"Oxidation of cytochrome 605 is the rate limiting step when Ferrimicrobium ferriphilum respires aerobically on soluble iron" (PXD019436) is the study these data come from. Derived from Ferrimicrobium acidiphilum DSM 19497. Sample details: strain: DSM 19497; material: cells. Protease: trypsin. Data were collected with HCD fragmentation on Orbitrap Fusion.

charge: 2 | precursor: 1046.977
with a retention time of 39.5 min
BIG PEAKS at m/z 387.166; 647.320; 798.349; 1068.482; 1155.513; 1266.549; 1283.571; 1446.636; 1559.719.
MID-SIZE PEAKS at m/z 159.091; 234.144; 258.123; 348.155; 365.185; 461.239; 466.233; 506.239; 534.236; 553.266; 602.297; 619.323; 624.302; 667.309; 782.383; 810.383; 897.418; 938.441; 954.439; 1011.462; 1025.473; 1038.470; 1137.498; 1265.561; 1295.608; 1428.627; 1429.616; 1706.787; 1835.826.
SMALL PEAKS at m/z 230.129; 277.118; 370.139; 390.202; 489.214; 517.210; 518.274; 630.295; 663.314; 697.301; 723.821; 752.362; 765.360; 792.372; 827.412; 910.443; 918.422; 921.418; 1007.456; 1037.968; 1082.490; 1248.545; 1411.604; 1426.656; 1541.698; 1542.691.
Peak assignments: {"234.144": "y2 +SK", "365.185": "y3 +M", "466.233": "y4 +T", "553.266": "y5 +S", "667.309": "y6 +N", "798.349": "y7 +M", "897.418": "y8 +V", "954.439": "y9 +G", "1011.462": "y10 +G", "1068.482": "y11 +G", "1155.513": "y12 +S", "1283.571": "y13 +Q", "1446.636": "y14 +Y", "723.821": "y14++", "1559.719": "y15 +L", "1706.787": "y16 +F", "1835.826": "y17 +E", "918.422": "y17++", "258.123": "b2 +WA", "387.166": "b3 +E", "534.236": "b4 +F", "647.320": "b5 +L", "810.383": "b6 +Y", "938.441": "b7 +Q", "1025.473": "b8 +S", "1082.490": "b9 +G", "1295.608": "b12 +GGV", "1426.656": "b13 +M", "348.155": "y3-NH3", "1137.498": "y12-H2O", "1265.561": "y13-H2O", "1266.549": "y13-NH3", "1428.627": "y14-H2O", "1429.616": "y14-NH3", "1541.698": "y15-H2O", "1542.691": "y15-NH3", "792.372": "b6-H2O", "921.418": "b7-NH3", "1007.456": "b8-H2O", "230.129": "a2", "506.239": "a4", "619.323": "a5", "782.383": "a6", "910.443": "a7", "1037.968": "precursor-H2O++", "1038.470": "precursor-NH3++", "277.118": "internal-EF", "390.202": "internal-EFL", "461.239": "internal-AEFL", "159.091": "immonium W"}
Proposed sequence: WAEFLYQSGGGVMNSTMSK - 99%
Modifications: none
Intensity explained: 93%
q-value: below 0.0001
Protein match: Multiple sugar-binding protein (msmE, A0A0D8FU92)
Taxon: Ferrimicrobium acidiphilum